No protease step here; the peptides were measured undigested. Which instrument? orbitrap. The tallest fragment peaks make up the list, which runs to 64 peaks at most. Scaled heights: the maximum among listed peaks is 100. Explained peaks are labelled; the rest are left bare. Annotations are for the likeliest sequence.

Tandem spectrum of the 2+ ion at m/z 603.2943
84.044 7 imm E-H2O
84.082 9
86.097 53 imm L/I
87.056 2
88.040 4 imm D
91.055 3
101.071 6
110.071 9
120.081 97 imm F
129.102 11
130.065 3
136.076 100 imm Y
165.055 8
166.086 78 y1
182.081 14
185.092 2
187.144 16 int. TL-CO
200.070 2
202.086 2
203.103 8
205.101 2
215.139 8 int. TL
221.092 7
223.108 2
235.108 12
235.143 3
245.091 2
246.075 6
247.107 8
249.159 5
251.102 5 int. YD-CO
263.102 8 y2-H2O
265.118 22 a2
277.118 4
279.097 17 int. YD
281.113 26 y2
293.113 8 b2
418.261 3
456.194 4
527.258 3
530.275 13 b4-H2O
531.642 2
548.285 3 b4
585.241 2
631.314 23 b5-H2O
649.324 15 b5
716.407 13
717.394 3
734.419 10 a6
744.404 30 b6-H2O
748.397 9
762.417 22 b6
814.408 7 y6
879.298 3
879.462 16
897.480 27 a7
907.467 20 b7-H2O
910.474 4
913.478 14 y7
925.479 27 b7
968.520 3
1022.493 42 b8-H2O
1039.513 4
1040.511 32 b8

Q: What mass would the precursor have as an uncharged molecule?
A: It is 1204.574 Da, since (m/z − 1.00728) × 2 gives that value.

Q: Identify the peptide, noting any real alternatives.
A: EYVRTLYDF
Match probability: 0.99
Next best: none found

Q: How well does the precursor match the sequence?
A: The deviation from the calculated m/z of 603.2955 is -2.0 ppm.

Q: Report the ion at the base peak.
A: m/z 136.076: imm Y, the immonium ion of tyrosine.

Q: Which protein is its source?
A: Crk-like protein (CRKL, P46109), residues 126 to 134.